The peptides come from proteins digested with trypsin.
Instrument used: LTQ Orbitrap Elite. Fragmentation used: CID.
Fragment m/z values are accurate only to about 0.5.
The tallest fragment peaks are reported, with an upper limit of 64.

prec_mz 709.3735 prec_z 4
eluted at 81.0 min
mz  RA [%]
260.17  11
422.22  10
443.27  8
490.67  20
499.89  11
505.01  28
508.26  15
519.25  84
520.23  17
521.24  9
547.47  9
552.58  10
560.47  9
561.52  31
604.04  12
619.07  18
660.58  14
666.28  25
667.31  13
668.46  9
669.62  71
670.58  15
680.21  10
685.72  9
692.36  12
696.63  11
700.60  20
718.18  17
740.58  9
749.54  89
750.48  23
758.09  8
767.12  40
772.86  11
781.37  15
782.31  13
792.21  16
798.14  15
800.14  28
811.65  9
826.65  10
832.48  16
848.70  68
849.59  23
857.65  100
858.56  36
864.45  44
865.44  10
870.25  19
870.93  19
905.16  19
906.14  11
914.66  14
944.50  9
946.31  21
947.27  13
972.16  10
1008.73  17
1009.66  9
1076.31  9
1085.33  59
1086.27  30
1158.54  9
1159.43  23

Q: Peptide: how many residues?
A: 24 amino acid residues.

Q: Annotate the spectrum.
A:
- y3, 422.22
- y4, 519.25
- y4^2, 260.17
- y5, 666.28
- y6, 781.37
- y7, 944.50
- y12^2, 749.54
- y13^2, 800.14
- y14^2, 857.65
- b4, 443.27
- b9, 1008.73
- b9^2, 505.01
- b10^2, 561.52
- b11^2, 619.07
- b12^2, 669.62
- b13^2, 718.18
- b17^2, 946.31
- b19^2, 1085.33
- b20^2, 1158.54
- b12-H2O^2, 660.58
- b18^3 or y17^3, 685.72
- y4 iso1, 520.23
- y5 iso1, 667.31
- b9 iso1, 1009.66

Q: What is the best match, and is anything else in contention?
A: LLDTPIKNLLDTPVKTQYDFPSC(cam)R
ID confidence: 99%
Other candidates: none close

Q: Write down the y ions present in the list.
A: y3, y4, y5, y6, y7, y12, y13 and y14.

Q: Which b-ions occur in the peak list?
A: b4, b9, b10, b11, b12, b13, b17, b19 and b20.